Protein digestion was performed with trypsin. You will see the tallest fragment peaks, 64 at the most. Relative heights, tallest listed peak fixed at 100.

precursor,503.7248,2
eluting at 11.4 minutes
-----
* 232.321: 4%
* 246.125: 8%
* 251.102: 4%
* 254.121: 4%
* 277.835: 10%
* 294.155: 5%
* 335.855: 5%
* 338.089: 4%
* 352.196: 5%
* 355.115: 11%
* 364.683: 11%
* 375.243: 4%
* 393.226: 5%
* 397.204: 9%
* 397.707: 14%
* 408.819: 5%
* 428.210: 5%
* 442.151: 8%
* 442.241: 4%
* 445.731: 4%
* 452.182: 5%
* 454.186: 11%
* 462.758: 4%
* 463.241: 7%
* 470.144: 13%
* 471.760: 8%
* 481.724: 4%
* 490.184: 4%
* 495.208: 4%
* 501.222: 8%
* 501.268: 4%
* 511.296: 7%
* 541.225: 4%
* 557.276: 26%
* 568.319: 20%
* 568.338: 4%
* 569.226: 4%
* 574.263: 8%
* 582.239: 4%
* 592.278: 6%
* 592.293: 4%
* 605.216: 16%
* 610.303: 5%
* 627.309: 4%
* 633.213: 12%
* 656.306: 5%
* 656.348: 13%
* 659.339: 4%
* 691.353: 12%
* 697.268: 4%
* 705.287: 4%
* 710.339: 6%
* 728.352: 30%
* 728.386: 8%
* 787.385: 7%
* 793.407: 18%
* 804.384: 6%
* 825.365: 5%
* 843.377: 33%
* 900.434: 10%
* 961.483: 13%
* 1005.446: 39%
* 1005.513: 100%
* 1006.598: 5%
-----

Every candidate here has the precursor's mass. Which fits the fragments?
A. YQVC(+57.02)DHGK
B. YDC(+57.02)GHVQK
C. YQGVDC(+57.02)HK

YDC(+57.02)GHVQK, candidate B. Compare the matched b and y ions: 1 for A, 6 for B and 1 for C.

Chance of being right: 99%
Peak annotations: 511.30 is y4; 568.32 is y5; 728.35 is y6; 364.68 is y6^2; 843.38 is y7; 633.21 is b5; 825.37 is y7-H2O; 251.10 is a2; 605.22 is a5; 495.21 is precursor-NH3^2